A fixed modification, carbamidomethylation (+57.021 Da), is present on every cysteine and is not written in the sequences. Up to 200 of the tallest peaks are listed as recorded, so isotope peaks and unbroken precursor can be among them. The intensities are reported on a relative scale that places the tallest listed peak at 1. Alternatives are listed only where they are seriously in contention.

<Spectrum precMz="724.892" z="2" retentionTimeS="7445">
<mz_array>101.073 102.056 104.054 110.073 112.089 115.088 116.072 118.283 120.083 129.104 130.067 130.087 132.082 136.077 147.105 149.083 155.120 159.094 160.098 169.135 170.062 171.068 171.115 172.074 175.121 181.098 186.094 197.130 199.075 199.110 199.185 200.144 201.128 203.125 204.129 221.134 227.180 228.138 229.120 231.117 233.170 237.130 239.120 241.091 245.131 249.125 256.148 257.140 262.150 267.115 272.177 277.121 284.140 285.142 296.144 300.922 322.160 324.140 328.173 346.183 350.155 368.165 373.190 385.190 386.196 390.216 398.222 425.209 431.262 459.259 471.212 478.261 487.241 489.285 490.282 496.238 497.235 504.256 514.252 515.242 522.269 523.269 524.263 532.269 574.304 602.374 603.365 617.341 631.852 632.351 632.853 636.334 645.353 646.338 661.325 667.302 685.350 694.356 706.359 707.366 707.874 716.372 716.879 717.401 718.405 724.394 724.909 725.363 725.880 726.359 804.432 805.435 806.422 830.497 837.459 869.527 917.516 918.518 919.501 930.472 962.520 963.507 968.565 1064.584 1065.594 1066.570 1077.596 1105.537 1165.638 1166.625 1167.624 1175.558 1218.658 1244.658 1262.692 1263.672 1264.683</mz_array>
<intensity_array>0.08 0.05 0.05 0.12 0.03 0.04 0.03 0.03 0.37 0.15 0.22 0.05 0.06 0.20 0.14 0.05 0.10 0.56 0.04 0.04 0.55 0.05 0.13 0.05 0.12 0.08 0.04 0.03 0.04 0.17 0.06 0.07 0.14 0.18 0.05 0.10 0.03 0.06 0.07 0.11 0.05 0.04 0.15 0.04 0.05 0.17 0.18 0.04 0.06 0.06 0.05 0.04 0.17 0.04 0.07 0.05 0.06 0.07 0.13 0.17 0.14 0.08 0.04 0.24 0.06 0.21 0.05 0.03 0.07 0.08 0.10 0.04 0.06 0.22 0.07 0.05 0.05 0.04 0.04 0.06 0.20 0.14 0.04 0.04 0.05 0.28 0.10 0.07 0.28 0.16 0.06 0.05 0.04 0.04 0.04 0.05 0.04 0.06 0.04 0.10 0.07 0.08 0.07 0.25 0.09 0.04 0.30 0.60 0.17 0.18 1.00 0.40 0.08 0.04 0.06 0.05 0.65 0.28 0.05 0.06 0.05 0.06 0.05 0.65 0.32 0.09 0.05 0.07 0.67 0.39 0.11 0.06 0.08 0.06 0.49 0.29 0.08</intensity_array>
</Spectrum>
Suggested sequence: WPTFISDIVGASR
Estimated confidence: confident
Monoisotopic mass: 1447.7460 Da
Explained intensity: 53%
Cleavages seen: 11 of 12
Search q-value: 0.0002
Protein match: Exportin-1 (XPO1, O14980)
Residues: 146-158
Taxon: Homo sapiens
Residues the ladder does not order: G10-A11
Assigned peaks: 112.089 [imm(R-NH3)], 120.083 [imm(F)], 159.094 [imm(W)], 160.098 [imm(W) 13C], 171.115 [internal PT-CO], 175.121 [y1+], 181.098 [internal PT-H2O], 199.110 [internal PT], 201.128 [internal IS], 228.138 [internal VGA], 229.120 [internal DI], 231.117 [internal TF-H2O], 245.131 [y2-NH3+], 249.125 [internal TF], 256.148 [a2+], 262.150 [y2+], 284.140 [b2+], 285.142 [b2+ 13C], 346.183 [internal PTF], 373.190 [y4-NH3+], 385.190 [b3+], 386.196 [b3+ 13C], 390.216 [y4+], 459.259 [y9++], 489.285 [y5+], 514.252 [b4-H2O+], 532.269 [b4+], 602.374 [y6+], 631.852 [y12++], 632.351 [y12++ 13C], 632.853 [y12++ 13C2], 645.353 [b5+], 661.325 [internal PTFISD], 716.372 [precursor-NH3++], 716.879 [precursor-NH3++ 13C], 717.401 [y7+], 718.405 [y7+ 13C], 804.432 [y8+], 805.435 [y8+ 13C], 917.516 [y9+], 918.518 [y9+ 13C], 1064.584 [y10+], 1065.594 [y10+ 13C], 1165.638 [y11+], 1244.658 [y12-H2O+], 1262.692 [y12+]

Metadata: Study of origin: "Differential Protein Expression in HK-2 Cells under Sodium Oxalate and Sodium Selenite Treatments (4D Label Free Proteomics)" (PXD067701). The sample was sourced from Homo sapiens. The protease used was trypsin. The fragmentation method was HCD, and the measurements were made on Q Exactive.